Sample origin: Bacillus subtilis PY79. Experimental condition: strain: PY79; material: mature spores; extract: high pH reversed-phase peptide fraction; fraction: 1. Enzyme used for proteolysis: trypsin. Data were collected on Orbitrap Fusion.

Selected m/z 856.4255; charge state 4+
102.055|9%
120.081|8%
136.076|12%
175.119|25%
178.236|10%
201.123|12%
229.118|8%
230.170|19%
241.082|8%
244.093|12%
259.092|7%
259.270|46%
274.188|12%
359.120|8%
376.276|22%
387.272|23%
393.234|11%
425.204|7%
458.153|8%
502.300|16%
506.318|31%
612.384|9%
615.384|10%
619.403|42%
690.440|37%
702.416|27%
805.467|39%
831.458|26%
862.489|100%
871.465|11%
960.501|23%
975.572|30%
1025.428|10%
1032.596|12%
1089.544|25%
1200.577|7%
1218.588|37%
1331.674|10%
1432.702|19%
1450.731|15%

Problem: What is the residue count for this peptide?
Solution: Its length is 29 residues.

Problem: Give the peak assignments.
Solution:
y1 +R	175.119
y2 +V	274.188
y3 +I	387.272
y4 +D	502.300
y5 +L	615.384
y6 +S	702.416
y7 +E	831.458
y8 +E	960.501
y9 +E	1089.544
y10 +E	1218.588
y11 +I	1331.674
b1 +[TMT6plex]-Y	393.234
b2 +L	506.318
b3 +L	619.403
b4 +A	690.440
b5 +N[Deamidated]	805.467
b6 +G	862.489
b7 +L	975.572
b8 +G	1032.596
b12	1450.731
y10-H2O	1200.577
int(SL)	201.123
int(DI)	229.118
int(EE-H2O)	241.082
int(QD)	244.093
int(EE)	259.092
int(QDD)	359.120
imm. E	102.055
imm. Y	136.076
whole tag	230.170

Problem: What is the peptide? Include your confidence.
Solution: [TMT6plex]-YLLAN[Deamidated]GLGSDTDIAVQDDIEEEESLDIVR
Certainty: 0.99
Runners-up: none in contention